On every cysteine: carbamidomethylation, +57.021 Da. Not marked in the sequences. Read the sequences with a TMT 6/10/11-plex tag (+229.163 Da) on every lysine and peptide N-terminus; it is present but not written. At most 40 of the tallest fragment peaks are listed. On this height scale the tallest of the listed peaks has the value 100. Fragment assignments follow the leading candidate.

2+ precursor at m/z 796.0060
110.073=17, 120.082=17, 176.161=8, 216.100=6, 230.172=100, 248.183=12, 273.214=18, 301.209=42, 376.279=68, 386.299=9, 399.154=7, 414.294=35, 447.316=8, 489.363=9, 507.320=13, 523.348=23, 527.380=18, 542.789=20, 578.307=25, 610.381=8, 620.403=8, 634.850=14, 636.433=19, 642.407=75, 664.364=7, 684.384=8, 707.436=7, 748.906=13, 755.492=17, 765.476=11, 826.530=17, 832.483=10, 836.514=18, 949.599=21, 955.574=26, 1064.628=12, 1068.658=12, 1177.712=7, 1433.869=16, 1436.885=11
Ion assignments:
120.08 imm. F
230.17 whole tag
273.21 a1
301.21 b1
376.28 y1
386.30 a2
414.29 b2
523.35 y2
527.38 b3
636.43 y3
642.41 b4
755.49 b5
765.48 y4
826.53 b6
836.51 y5
949.60 y6
955.57 b7
1064.63 y7
1068.66 b8
1177.71 y8
Proposed peptides: {"ALLDIAELFK": 0.90}
Modified residues: only the fixed ones; Molecular formula: C70[13C]8H129N13[15N]2O19; Monoisotopic mass: 1589.9798 Da; Bonds covered: 9 of 9; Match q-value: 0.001; From protein: Carnitine O-palmitoyltransferase 1, muscle isoform (Cpt1b, Q924X2); Position in protein: 757-766; Protein's organism: Mus musculus; Peptide ends: one end was not made by the enzyme; Order not fixed by the main ion series: none

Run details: The biological source of the sample is Mus musculus. The protein sample was treated with trypsin for digestion. Recorded with HCD fragmentation (instrument: Q Exactive).